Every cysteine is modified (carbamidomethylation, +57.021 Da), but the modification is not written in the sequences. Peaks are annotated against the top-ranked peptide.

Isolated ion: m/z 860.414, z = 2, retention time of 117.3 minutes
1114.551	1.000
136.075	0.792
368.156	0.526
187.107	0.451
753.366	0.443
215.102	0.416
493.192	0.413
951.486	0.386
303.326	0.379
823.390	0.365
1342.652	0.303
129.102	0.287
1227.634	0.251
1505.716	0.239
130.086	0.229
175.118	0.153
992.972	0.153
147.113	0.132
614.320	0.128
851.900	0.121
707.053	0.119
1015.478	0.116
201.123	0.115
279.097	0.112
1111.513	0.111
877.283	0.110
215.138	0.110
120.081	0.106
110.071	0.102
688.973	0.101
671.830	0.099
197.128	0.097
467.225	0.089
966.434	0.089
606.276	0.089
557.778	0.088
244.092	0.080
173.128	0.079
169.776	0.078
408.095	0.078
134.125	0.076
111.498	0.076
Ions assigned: 175.12 y1 +R, 467.23 y3 +YE, 823.39 y6 +NEL, 951.49 y7 +K, 1114.55 y8 +Y, 557.78 y8 2+, 1227.63 y9 +I, 614.32 y9 2+, 1342.65 y10 +D, 671.83 y10 2+, 1505.72 y11 +Y, 753.37 y11 2+, 215.10 b2 +DV, 493.19 b4 +YD, 606.28 b5 +I, 187.11 a2, 851.90 prec-NH3 2+, 244.09 int(NE), 279.10 int(YD), 136.08 Y immonium
Interpretation: DVYDIYKNELYER
Estimated probability: 99%
Runners-up: none in contention
Formula: C78H114N18O26
Monoisotopic mass: 1718.8152 Da
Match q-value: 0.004
Specificity: one end was not made by the enzyme
Residues whose order the peaks leave open: D1-V2, N8-L10, Y11-E12

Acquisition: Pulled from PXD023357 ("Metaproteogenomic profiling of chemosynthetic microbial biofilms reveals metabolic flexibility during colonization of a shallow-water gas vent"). The sample: organism: microbial mat metagenome (Epsilon- and Gammaproteobacteria); material: filamentous microbial biofilm; setting: shallow-water marine gas vent, about 3 m depth; extract: total protein, Laemmli buffer and urea, in-gel trypsin digest; method: label-free nanoLC-MS/MS, C18, Q Exactive HF, data-dependent acquisition. Digestion protease: trypsin.